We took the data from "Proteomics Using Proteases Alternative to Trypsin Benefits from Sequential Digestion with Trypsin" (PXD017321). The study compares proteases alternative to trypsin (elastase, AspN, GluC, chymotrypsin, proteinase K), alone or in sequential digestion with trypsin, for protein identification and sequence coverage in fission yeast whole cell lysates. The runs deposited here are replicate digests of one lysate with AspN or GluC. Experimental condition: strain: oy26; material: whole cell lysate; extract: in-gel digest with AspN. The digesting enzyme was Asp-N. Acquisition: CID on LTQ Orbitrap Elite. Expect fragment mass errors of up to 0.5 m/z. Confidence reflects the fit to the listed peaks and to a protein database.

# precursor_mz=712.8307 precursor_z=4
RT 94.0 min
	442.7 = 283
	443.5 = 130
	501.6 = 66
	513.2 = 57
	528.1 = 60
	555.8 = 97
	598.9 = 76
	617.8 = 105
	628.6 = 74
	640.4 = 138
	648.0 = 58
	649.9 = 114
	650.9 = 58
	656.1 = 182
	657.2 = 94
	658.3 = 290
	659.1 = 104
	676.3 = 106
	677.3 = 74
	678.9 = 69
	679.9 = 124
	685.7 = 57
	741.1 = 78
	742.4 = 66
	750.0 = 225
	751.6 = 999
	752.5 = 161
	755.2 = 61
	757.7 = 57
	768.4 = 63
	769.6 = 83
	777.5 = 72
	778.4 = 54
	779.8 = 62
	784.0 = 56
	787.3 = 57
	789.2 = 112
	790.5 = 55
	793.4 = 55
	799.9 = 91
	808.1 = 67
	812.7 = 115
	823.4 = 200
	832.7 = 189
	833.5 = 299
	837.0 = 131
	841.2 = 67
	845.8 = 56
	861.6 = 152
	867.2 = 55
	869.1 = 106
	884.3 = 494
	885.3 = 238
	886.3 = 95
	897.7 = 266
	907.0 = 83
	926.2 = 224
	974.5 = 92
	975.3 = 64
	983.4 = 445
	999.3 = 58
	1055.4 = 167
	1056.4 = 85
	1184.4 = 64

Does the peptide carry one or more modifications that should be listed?
Yes. On the peptide: carbamidomethylation on C12 and carbamidomethylation on C19.

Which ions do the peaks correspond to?
513.2: y(4); 787.3: y(6) +C[Carbamidomethyl]N; 1055.4: y(9) +GNP; 528.1: y(9) 2+; 1184.4: y(10) +E; 658.3: b(12) 2+; 751.6: b(13) 2+ +W; 832.7: b(14) 2+ +Y; 555.8: b(14) 3+; 897.7: b(15) 2+ +E; 617.8: b(16) 3+ +G; 442.7: b(8) 2+ or y(7) 2+; 884.3: y(7) or b(8); 926.2: b(16) 2+ or y(15) 2+; 983.4: y(16) 2+ or b(17) 2+; 1056.4: y(9) M+1

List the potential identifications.
1) DMKKPQVGIASC[Carbamidomethyl]WYEGNPC[Carbamidomethyl]NMHLL (confidence 0.99)

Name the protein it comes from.
Dihydroxy-acid dehydratase, mitochondrial (SPAC17G8.06c, Q10318), residues 66 to 89.